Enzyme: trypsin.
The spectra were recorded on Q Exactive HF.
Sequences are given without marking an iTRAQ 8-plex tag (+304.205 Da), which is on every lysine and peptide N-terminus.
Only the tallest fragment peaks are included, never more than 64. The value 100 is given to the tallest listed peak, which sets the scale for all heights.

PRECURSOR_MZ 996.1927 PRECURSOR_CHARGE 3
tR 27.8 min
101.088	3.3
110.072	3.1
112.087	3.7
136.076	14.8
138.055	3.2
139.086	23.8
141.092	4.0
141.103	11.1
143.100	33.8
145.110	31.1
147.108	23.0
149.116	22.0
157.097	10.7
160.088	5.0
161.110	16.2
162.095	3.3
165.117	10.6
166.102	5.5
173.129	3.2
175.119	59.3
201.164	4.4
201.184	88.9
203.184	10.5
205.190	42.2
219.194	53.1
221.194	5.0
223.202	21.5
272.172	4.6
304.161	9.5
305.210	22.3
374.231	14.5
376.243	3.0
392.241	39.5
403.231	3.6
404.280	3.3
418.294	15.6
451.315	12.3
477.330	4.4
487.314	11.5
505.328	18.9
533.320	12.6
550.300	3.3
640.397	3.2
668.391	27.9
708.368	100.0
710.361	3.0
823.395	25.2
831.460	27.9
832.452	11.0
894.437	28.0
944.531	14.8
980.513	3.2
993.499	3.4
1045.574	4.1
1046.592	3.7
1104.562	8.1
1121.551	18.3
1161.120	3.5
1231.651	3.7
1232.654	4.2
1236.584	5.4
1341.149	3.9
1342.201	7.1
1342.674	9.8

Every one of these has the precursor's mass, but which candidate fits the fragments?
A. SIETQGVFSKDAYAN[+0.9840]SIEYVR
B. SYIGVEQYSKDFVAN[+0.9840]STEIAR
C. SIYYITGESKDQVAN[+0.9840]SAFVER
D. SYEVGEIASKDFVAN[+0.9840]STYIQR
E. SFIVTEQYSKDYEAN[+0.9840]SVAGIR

C - SIYYITGESKDQVAN[+0.9840]SAFVER. In terms of matched b and y ions, the counts are 3 for A, 3 for B, 18 for C, 3 for D and 2 for E.

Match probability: 99%
Fragment assignments: imm(R-NH3) = 112.09, imm(Y) = 136.08, y_1 = 175.12, y_2 = 304.16, intact tag = 305.21, b_1 = 392.24, y_3 = 403.23, a_2 = 477.33, b_2-H2O = 487.31, b_2 = 505.33, y_4 = 550.30, a_3 = 640.40, b_3 = 668.39, y_6 = 708.37, y_7 = 823.40, b_4 = 831.46, y_8 = 894.44, b_5 = 944.53, y_9 = 993.50, b_6 = 1045.57, y_10 = 1121.55, b_8 = 1231.65, b_8 M+1 = 1232.65, y_11 = 1236.58, b_19^2 = 1342.20